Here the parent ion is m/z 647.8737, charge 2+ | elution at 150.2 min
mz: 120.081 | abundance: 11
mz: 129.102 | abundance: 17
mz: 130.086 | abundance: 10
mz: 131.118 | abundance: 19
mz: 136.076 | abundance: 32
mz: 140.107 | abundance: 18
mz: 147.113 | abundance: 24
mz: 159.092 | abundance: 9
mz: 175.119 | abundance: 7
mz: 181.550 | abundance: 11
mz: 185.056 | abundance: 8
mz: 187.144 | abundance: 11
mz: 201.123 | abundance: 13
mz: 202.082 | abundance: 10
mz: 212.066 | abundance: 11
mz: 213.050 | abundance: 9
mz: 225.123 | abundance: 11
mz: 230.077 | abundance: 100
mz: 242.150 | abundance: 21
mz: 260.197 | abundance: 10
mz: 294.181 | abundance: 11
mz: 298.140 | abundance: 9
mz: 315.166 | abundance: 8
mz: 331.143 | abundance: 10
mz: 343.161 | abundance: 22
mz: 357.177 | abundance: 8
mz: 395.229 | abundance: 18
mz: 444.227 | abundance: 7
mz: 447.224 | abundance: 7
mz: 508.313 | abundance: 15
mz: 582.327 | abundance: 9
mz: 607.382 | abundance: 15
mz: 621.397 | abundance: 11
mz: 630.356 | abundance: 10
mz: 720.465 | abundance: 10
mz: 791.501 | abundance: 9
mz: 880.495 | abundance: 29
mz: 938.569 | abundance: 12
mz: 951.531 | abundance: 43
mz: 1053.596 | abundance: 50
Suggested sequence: LQDFK[+56.0262]SFLLK 0.90
Mods: propionylation on K5
Calculated mass: 1293.7333 Da
Bond coverage: 6 of 9
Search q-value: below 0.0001
Taxon: Homo sapiens
Observed mass: 1293.733 Da
Order not shown by the fragments: L1-Q2, S6-L8
Assigned peaks: 120.08 (F immonium), 129.10 (y1-H2O), 130.09 (y1-NH3), 147.11 (y1), 225.12 (b2-NH3), 242.15 (b2), 260.20 (y2), 357.18 (b3), 447.22 (int DFK[+56.0262]), 582.33 (y9-H2O 2+), 607.38 (y5), 791.50 (y6), 938.57 (y7), 1053.60 (y8)

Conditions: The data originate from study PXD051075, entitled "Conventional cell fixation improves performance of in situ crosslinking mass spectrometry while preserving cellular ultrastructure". The study's record names Escherichia coli and Homo sapiens. Recorded for this sample: strain: A549; material: cells; treatment: no fixation; dose: 1 mM labeling reagent; time: 30 min labeling; medium: Ham's F-12K with 10% FBS. Protein cleavage by trypsin. Instrument: Orbitrap Eclipse, HCD.